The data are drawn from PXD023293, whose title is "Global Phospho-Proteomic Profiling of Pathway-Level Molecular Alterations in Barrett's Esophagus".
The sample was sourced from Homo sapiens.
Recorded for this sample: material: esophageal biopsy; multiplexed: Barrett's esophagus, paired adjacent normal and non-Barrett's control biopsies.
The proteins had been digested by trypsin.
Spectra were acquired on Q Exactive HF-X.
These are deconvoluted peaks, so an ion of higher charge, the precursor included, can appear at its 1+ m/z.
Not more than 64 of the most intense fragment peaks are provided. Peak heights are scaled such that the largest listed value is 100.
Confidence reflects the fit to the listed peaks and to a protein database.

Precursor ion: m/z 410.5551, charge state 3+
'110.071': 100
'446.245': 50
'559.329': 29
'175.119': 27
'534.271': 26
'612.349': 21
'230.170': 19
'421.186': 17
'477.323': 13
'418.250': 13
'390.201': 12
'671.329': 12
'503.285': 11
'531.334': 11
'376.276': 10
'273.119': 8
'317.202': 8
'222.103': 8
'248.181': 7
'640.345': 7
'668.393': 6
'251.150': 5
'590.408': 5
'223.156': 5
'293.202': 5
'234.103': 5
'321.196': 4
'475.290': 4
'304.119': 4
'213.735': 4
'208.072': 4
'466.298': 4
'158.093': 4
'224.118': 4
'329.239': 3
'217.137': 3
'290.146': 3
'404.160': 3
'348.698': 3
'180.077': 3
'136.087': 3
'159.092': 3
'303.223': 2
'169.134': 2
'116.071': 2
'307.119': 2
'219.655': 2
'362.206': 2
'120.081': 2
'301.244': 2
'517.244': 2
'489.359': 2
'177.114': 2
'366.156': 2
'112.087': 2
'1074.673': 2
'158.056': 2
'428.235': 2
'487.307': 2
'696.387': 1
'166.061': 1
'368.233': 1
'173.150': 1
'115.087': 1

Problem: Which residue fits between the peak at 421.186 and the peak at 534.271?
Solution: Subtraction gives 113.085, which matches the residue mass of leucine or isoleucine (L/I) (113.084).

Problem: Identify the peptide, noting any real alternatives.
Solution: (tmt)-SELHLMDR (confidence 99%)

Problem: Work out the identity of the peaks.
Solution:
imm. H	110.071
b2	446.245
b3	559.329
y1	175.119
y4	534.271
whole tag	230.170
y3	421.186
a2	418.250
y5	671.329
a3	531.334
y2-NH3	273.119
b1	317.202
a4	668.393
LH internal	251.150
LH-CO internal	223.156
y1-NH3	158.093
y2	290.146
y3-NH3	404.160
b4^2	348.698
y4-NH3	517.244
imm. R-NH3	112.087
b2-H2O	428.235
b4	696.387

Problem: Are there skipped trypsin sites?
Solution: None.

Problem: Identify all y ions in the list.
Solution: y1, y2, y3, y4 and y5.

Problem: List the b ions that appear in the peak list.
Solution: b1, b2, b3 and b4.

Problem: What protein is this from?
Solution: Leucine-rich PPR motif-containing protein, mitochondrial (LRPPRC, P42704), residues 296 to 303.